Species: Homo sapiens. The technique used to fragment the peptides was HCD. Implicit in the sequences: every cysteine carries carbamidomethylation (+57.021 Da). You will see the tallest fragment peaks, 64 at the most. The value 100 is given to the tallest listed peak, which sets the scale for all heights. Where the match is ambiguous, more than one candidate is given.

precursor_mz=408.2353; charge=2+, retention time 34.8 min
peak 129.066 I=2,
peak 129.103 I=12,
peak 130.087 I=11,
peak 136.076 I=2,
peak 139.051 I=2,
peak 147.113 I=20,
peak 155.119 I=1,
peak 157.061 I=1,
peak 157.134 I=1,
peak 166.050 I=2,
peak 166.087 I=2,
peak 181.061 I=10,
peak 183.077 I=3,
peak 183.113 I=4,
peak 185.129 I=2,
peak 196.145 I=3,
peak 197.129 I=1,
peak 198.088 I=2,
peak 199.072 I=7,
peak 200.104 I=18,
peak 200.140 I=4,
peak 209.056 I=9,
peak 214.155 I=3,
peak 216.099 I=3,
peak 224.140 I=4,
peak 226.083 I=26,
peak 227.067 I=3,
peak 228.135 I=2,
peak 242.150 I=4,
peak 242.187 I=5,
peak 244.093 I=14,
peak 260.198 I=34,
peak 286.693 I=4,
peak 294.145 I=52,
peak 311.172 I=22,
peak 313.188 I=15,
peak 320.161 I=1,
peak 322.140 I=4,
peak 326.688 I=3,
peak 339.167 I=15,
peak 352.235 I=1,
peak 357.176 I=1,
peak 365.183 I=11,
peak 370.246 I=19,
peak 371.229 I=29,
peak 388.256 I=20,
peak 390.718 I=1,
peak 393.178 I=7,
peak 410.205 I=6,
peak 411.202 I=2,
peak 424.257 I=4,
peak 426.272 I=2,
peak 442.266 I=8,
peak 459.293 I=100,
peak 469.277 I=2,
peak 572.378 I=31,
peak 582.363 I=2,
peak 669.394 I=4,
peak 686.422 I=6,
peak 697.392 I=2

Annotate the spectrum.
129.103 y1-H2O, 130.087 y1-NH3, 147.113 y1, 157.134 internal IA-CO, 185.129 internal IA, 200.104 internal AQ, 200.140 internal NI-CO, 214.155 internal QL-CO, 216.099 a2, 226.083 b2-H2O, 227.067 b2-NH3, 228.135 internal NI, 242.150 internal QL, 242.187 y2-H2O, 244.093 b2, 260.198 y2, 286.693 y5++, 313.188 internal IAQ, 339.167 b3-H2O, 357.176 b3, 370.246 y3-H2O, 371.229 y3-NH3, 388.256 y3, 410.205 b4-H2O, 426.272 internal IAQL, 442.266 y4-NH3, 459.293 y4, 572.378 y5, 669.394 y6-NH3, 686.422 y6

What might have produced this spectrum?
ENIAQLK
Assignment confidence: 99%